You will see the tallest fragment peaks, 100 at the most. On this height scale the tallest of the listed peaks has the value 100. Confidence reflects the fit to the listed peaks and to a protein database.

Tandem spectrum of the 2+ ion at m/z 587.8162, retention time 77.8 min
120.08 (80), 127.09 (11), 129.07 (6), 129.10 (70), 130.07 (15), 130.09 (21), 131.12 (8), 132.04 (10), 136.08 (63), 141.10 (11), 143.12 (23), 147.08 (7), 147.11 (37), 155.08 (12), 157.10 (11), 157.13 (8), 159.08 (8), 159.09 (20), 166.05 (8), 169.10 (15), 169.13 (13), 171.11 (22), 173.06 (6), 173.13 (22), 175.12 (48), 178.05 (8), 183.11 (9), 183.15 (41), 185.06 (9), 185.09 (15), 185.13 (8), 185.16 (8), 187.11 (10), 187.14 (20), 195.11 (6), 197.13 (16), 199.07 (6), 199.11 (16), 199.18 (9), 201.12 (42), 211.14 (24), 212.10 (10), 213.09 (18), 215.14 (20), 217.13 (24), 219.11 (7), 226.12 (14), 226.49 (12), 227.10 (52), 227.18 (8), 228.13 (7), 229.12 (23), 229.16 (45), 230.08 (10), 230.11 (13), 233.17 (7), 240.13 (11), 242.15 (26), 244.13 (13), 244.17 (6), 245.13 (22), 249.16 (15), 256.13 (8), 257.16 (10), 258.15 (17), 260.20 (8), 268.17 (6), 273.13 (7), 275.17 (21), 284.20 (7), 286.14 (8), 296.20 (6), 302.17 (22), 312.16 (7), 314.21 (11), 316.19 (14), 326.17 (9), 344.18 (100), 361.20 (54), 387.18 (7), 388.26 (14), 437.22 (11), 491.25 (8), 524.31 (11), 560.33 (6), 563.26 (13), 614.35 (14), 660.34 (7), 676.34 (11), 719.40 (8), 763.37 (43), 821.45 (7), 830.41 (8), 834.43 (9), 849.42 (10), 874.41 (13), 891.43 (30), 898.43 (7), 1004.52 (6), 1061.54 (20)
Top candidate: LGIQSISDWR
Match confidence: almost certain
Modified residues: none
Theoretical neutral mass: 1173.6142 Da
Error: +3.1 ppm
Cleavages seen: 8 of 9
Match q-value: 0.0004
Source protein: Utp8 beta-propeller domain-containing protein (SEPCBS57363_002041, A0ABP0DGS8)
Location: 501-510
Order not shown by the fragments: S7-D8
Annotated peaks:
mz,ion
143.12,a2
159.09,Imm-W
171.11,b2
175.12,y1
284.20,b3
361.20,y2
437.22,y7-H2O^2
563.26,y4
676.34,y5
763.37,y6
874.41,y7-NH3
891.43,y7
1004.52,y8
1061.54,y9

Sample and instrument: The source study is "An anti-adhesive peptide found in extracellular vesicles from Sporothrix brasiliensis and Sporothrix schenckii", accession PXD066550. Material from Sporothrix sp. was analysed. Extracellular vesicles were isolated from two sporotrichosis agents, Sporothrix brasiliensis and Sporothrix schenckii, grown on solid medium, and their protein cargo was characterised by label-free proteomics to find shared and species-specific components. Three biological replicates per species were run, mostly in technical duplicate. Peptides were generated by digestion with trypsin. How were the spectra acquired? On Orbitrap Exploris 480, using HCD.